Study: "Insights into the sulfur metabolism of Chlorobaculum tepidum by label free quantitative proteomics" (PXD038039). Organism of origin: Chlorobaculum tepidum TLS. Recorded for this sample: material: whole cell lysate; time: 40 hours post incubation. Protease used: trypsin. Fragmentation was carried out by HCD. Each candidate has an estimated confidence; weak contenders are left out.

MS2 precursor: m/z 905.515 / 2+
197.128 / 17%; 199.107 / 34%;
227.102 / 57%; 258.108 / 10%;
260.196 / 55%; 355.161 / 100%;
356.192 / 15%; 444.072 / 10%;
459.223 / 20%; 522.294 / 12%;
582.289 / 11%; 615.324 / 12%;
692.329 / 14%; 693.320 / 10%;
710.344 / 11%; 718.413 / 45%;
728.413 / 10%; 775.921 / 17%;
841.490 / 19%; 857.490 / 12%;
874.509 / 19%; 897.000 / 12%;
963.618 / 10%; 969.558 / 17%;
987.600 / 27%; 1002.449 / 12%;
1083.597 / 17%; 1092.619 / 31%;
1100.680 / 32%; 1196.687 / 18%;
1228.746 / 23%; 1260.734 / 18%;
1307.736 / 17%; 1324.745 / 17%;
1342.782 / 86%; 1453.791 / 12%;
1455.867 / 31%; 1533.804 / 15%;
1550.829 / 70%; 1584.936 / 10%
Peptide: PEQLNQLLRPVFDLK
Estimated confidence: very high, 99%
Alternatives: n/a
Theoretical neutral mass: 1809.0149 Da
Backbone bonds with an ion: 10 of 14
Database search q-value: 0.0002
Protein: Pyruvate, phosphate dikinase (ppd, Q8KBV0)
Residues: 392-406
Protein's organism: Chlorobaculum tepidum
Termini: one end was not made by the enzyme
Residues the ladder does not order: P1-E2, P10-V11, F12-D13, L14-K15
Ion assignments: 355.161 b3 | 1342.782 y11 | 1550.829 b13 | 227.102 b2 | 260.196 y2 | 718.413 y6 | 199.107 a2 | 1100.680 y9 | 1455.867 y12 | 1092.619 b9 | 987.600 y8 | 1228.746 y10 | 459.223 int PVFD | 874.509 y7 | 775.921 b13^2+ | 197.128 int PV | 1533.804 b13-17 | 356.192 int QLN | 692.329 b6-18 | 897.000 prec-17^2+ | 522.294 y4 | 857.490 y7-17 | 582.289 b5 | 710.344 b6 | 693.320 b6-17 | 258.108 int EQ